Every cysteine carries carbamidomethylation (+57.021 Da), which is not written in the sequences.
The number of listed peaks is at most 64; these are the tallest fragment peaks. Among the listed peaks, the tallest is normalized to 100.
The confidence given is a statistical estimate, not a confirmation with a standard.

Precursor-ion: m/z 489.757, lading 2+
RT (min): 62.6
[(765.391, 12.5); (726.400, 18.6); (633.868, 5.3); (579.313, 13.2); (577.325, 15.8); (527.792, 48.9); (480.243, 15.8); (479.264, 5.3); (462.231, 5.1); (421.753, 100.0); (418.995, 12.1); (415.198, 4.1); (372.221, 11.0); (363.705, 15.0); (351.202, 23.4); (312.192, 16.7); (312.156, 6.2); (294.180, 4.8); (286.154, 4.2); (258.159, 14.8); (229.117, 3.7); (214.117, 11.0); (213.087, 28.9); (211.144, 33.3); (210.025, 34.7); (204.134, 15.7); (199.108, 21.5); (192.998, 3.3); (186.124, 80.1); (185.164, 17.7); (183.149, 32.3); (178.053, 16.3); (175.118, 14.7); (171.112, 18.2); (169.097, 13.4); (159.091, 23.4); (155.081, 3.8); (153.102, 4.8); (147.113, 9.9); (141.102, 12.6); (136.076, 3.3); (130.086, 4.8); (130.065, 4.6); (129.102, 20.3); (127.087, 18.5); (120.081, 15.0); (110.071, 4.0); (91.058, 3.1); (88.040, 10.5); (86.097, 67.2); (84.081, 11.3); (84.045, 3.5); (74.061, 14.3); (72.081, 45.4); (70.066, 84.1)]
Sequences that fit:
1) NVWVEFGK | high, 99%
Formula: C47H67N11O12
Calculated monoisotopic mass: 977.4971 Da
Explained intensity: 30%
Bond coverage: 6 of 7
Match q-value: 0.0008
Organism: Dreissena polymorpha
Residues whose order the peaks leave open: N1-V2
Matched peaks: imm V 72.081, imm E-18 84.045, imm K-17 84.081, imm F 120.081, y1-18 129.102, y1-17 130.086, y1 147.113, imm W 159.091, a2 186.124, y2 204.134, b2 214.117, y3 351.202, int. WVE 415.198, y4-18 462.231, y4 480.243, y5 579.313, y6 765.391

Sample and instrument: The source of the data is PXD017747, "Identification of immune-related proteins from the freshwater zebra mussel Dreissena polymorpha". The sample was taken from Dreissena polymorpha. Peptides were produced with trypsin as the protease. Spectra from Q Exactive HF.